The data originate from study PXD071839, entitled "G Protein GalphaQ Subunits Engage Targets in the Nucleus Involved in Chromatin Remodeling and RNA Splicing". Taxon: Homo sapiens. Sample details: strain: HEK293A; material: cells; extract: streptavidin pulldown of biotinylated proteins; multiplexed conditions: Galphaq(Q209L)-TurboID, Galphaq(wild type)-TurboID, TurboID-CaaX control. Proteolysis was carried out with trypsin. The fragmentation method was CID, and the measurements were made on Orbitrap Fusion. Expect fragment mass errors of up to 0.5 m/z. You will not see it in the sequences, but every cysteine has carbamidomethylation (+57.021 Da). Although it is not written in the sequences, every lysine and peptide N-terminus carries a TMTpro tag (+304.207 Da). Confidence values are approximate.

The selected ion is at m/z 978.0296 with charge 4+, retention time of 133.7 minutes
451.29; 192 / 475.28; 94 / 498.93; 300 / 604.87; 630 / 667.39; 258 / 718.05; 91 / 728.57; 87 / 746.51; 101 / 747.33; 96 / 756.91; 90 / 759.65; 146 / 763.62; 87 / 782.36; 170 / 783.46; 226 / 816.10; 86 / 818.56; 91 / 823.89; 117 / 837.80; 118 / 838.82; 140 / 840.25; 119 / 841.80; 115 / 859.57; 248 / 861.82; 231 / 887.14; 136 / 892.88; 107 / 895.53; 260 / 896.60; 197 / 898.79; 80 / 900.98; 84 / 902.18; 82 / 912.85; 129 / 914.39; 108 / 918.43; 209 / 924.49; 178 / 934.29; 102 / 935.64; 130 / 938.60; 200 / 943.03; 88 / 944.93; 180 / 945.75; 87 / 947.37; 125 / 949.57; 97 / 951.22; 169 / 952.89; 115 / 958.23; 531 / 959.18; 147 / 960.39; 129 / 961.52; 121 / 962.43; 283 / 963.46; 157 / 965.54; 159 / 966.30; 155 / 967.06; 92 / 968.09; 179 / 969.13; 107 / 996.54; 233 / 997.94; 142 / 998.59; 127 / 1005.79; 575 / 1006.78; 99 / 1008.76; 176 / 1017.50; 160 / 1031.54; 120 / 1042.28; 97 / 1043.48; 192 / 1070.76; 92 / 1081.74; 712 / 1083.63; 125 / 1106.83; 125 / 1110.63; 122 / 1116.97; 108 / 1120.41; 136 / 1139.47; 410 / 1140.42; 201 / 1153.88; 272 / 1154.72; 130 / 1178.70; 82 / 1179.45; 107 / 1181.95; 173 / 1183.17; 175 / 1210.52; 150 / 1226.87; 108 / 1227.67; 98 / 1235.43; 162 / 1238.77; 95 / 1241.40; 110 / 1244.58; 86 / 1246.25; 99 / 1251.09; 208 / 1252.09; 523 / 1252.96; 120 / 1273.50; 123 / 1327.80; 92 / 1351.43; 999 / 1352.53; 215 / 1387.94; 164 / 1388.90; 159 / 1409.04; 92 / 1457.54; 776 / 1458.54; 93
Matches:
1. AVLGTIHPDPEIEESKQETSMILDSEK - high
Modifications: only the fixed ones; Chemical formula: C152[13C]21H285N35[15N]6O57S; Calculated mass: 3908.0910 Da; Precursor mass error: -0.4 ppm; Intensity explained: 35%; Bond coverage: 12 of 26; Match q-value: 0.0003; Source protein: Transport and Golgi organization protein 1 homolog (MIA3, Q5JRA6); Protein's organism: Homo sapiens; Measured neutral mass: 3908.089 Da; Order not fixed by the main ion series: A1-V2, L3-T5, P8-D9, P10-E11, I12-E18, T19-S20, M21-I22, S25-E26
Peak identities:
- 451.29: y1
- 475.28: b2
- 498.93: b7++
- 604.87: b9++
- 667.39: y3
- 718.05: b11++
- 746.51: b5
- 782.36: y4
- 859.57: b6
- 895.53: y5
- 996.54: b7
- 1005.79: b22+++
- 1081.74: b24+++
- 1139.47: y7
- 1140.42: y7 M+1
- 1327.80: y9
- 1351.43: y18++
- 1457.54: y20++